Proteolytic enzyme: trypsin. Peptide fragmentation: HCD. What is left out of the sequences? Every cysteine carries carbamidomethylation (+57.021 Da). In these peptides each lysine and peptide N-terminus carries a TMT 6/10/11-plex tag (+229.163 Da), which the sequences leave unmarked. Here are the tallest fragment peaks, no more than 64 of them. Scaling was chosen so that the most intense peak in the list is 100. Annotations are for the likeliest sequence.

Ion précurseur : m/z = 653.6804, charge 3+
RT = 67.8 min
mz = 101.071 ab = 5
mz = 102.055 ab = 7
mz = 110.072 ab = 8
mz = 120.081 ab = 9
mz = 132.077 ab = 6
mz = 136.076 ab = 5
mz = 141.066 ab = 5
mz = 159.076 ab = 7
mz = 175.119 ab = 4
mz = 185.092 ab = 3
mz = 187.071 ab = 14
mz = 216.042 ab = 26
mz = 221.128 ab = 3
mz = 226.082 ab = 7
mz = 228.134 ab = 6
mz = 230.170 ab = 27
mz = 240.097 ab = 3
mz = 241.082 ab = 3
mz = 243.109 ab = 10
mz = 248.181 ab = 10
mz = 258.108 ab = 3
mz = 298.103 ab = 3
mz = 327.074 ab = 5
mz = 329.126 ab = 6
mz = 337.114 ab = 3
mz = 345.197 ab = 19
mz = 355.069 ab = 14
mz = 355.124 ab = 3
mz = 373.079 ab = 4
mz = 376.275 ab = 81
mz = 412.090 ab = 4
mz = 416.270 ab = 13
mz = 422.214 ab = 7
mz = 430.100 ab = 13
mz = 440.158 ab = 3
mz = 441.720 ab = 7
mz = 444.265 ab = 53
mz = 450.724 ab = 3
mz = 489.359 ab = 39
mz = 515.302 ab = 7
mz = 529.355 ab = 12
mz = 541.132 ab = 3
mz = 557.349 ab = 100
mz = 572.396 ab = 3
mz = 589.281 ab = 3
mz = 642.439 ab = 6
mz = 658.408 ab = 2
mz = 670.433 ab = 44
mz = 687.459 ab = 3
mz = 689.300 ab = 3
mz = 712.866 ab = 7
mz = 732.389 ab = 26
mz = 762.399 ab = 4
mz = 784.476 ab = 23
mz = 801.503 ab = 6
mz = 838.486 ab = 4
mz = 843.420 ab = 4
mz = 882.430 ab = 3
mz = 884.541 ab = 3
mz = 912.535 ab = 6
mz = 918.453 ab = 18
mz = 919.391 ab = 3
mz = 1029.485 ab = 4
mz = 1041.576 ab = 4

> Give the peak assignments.
101.071 = imm Q, 102.055 = imm E, 136.076 = imm Y, 159.076 = internal EG-CO, 187.071 = internal EG, 216.042 = imm Y(ph), 228.134 = internal IN, 230.170 = cleaved tag, 240.097 = internal QE-H2O, 243.109 = internal NQ, 258.108 = internal QE, 345.197 = b1, 355.069 = internal EY[Phospho]-H2O, 373.079 = internal EY[Phospho], 376.275 = y1, 412.090 = internal GEY[Phospho]-H2O, 416.270 = a2, 422.214 = y4-H2O²⁺, 430.100 = internal GEY[Phospho], 444.265 = b2, 450.724 = y5-H2O²⁺, 489.359 = y2, 529.355 = a3, 557.349 = b3, 642.439 = a4, 670.433 = b4, 732.389 = y3, 784.476 = b5, 843.420 = y4-H2O, 884.541 = a6, 912.535 = b6, 918.453 = y5, 1029.485 = y6-H2O, 1041.576 = b7

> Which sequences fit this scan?
DVIINQEGEY[Phospho]IK (high)